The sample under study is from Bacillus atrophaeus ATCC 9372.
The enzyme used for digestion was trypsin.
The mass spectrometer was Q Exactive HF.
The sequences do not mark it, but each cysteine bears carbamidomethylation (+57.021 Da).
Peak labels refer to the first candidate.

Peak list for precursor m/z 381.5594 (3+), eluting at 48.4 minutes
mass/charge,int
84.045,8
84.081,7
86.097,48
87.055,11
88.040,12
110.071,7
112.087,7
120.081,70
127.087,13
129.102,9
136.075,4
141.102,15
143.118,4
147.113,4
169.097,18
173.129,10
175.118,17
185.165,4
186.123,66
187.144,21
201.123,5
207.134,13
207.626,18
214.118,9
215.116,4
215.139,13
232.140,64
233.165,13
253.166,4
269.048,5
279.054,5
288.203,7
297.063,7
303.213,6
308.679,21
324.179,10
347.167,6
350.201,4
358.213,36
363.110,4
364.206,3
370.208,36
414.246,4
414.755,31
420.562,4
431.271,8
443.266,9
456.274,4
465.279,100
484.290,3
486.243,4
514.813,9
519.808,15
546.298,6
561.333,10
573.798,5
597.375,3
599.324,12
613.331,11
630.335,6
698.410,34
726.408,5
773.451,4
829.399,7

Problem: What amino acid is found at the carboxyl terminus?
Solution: Arginine, symbol R.

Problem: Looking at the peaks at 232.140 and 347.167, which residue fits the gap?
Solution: The gap comes to 115.027. The residue that fits is aspartate (D), residue mass 115.027.

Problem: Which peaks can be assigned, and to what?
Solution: 86.097 (L/I immonium), 87.055 (a1+), 88.040 (D immonium), 112.087 (R-NH3 immonium), 173.129 (int(VT-CO)), 175.118 (y1+), 186.123 (a2+), 187.144 (int(TL-CO)), 201.123 (int(VT)), 214.118 (b2+), 215.116 (y2-NH3+), 215.139 (int(TL)), 232.140 (y2+), 308.679 (y5++), 347.167 (y3+), 358.213 (y6++), 414.755 (y7++), 465.279 (y8++), 484.290 (int(VIRD)), 486.243 (y4-NH3+), 514.813 (y9++), 599.324 (y5-NH3+)

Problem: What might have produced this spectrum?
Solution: NVTLVIRDGR
How sure: 99%